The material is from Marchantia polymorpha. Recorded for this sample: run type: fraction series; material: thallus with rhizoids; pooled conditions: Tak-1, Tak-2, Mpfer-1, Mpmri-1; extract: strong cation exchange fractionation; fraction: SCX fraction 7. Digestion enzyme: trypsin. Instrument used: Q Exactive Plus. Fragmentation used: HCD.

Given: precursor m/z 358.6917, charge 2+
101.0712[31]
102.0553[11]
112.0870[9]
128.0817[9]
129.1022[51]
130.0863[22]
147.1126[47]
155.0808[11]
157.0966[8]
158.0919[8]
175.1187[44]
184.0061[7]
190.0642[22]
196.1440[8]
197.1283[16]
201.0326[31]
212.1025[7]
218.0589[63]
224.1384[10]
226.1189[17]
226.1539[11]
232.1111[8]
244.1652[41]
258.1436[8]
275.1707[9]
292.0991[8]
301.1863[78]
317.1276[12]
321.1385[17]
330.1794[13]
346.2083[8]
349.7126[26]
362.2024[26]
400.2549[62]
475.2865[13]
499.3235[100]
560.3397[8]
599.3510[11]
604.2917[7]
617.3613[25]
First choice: GC[+57.0215]VVGPK
Certainty: firm
Calculated mass: 715.3687 Da; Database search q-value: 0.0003; Species: Marchantia polymorpha
Fragment ions: {"129.1022": "y(1)-H2O", "130.0863": "y(1)-NH3", "147.1126": "y(1)", "155.0808": "int GP", "157.0966": "int VG", "190.0642": "a(2)", "218.0589": "b(2)", "226.1539": "y(2)-H2O", "244.1652": "y(2)", "301.1863": "y(3)", "317.1276": "b(3)", "330.1794": "y(6)++", "400.2549": "y(4)", "499.3235": "y(5)"}